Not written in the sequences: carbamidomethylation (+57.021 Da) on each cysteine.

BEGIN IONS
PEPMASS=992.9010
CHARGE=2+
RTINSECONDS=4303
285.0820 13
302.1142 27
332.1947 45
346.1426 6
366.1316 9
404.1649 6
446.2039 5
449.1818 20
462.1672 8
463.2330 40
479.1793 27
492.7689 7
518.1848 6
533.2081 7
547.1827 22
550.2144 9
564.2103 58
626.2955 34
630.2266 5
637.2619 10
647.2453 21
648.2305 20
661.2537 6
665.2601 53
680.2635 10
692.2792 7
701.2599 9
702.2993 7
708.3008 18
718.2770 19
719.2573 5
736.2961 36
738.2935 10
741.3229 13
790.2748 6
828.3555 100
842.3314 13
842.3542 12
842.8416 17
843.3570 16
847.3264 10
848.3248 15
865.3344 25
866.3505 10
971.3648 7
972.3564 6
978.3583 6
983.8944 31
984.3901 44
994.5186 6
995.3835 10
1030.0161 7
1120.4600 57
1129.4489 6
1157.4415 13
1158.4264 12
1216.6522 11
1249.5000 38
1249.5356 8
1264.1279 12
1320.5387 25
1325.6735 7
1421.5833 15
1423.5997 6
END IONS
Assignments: y3 +GQK = 332.19, y4 +M = 463.23, y5 +Y = 626.30, y6 +D = 741.32, y7 +S = 828.36, y9 +EY = 1120.46, y10 +E = 1249.50, y11 +A = 1320.54, y12 +T = 1421.58, y14++ +FD = 842.35, b2 +WD = 302.11, b3 +F = 449.18, b4 +D = 564.21, b5 +T = 665.26, b6 +A = 736.30, b7 +E = 865.33, b9 +EY = 1157.44, y4-NH3 = 446.20, y12-H2O++ = 702.30, b5-H2O = 647.25, b6-H2O = 718.28, b7-H2O = 847.33, a5 = 637.26, a6 = 708.30, a9 = 1129.45, precursor-H2O++ = 983.89, precursor-NH3++ = 984.39, internal-YSD = 366.13, internal-DFDT = 479.18
Best match: WDFDTAEEYSDYMGQK [99%]
Molecular formula: C88H117N19O32S; Calculated monoisotopic mass: 1983.7833 Da; Cleavages seen: 11 of 15; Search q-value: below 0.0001; Precursor neutral mass: 1983.787 Da; Order not fixed by the main ion series: W1-D2, E8-Y9, G14-K16

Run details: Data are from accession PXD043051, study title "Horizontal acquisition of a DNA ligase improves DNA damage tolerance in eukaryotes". Taxonomy: Adineta vaga. Experimental condition: material: whole animal soluble protein extract. The peptides result from digestion with trypsin. Spectrometer: timsTOF Pro.